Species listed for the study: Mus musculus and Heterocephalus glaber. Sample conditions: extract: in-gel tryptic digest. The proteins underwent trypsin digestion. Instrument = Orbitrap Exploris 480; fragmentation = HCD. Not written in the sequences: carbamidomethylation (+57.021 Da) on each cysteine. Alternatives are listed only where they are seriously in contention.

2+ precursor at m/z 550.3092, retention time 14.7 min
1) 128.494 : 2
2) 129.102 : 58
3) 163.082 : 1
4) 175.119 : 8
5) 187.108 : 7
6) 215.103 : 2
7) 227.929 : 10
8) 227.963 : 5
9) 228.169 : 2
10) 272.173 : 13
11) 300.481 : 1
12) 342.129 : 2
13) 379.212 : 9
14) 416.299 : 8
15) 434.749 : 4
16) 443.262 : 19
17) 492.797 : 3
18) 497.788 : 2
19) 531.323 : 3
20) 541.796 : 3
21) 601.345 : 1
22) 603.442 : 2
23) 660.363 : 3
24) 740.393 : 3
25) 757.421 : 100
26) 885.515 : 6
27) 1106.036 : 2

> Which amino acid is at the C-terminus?
Arginine [R].

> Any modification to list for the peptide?
Nope.

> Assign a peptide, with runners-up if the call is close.
- DVKPEDIKR (prob. 99%)

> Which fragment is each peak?
175.119 is y1; 187.108 is a2; 215.103 is b2; 228.169 is int VK; 342.129 is int PED; 379.212 is y6²⁺; 416.299 is y3; 434.749 is y7-NH3²⁺; 443.262 is y7²⁺; 492.797 is y8²⁺; 531.323 is y4; 541.796 is precursor-NH3²⁺; 660.363 is y5; 740.393 is y6-NH3; 757.421 is y6; 885.515 is y7

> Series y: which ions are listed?
y1, y3, y4, y5, y6, y7 and y8.

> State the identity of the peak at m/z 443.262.
The peak at m/z 443.262 belongs to y7²⁺, i.e. the last 7 residues (KPEDIKR), charge 2+.

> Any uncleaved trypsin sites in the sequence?
1 (after K8).